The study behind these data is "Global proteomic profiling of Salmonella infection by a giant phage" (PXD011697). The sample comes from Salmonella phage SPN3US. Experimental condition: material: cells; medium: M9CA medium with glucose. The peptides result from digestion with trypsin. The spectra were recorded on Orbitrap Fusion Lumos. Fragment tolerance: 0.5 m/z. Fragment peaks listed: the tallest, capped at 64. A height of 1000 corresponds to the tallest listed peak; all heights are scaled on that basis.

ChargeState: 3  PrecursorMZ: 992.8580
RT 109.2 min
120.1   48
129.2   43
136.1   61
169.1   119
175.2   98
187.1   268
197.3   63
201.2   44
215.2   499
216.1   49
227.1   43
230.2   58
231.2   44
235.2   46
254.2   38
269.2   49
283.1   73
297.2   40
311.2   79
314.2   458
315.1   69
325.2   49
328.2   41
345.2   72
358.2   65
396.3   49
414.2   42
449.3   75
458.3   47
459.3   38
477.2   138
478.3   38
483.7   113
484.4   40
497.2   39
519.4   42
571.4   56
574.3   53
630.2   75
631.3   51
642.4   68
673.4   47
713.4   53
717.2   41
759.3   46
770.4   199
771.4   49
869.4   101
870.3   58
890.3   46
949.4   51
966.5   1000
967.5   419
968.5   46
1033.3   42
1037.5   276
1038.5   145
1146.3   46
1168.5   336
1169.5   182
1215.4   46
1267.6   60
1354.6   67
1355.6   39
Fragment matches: y1 at 175.2, y3 at 345.2, y4 at 458.3, y5 at 571.4, y6 at 642.4, y7 at 713.4, y8 at 770.4, y9 at 869.4, y10 at 966.5, y10 2+ at 483.7, y11 at 1037.5, y11 2+ at 519.4, y12 at 1168.5, y13 at 1267.6, y14 at 1354.6, b2 at 215.2, b3 at 314.2, b4 at 477.2, b5 at 574.3, b7 at 759.3, b8 at 890.3, y3-NH3 at 328.2, a2 at 187.1, Imm-Y at 136.1, b4 isotope at 478.3, y8 isotope at 771.4, y9 isotope at 870.3, y10 isotope at 967.5, y11 isotope at 1038.5, y12 isotope at 1169.5, y14 isotope at 1355.6
First choice: TLVYPANMTDSSTQLSVMAPVGAALLGLR
Conf.: near certain, 99%
Molecular formula: C130H218N34O41S2; Monoisotopic mass: 2975.5460 Da; Precursor mass error: +2.1 ppm; Share of listed intensity explained: 75%; Bond coverage: 19 of 28; Observed mass: 2975.552 Da; Order not shown by the fragments: T1-L2, A6-N7, T9-L15, G27-L28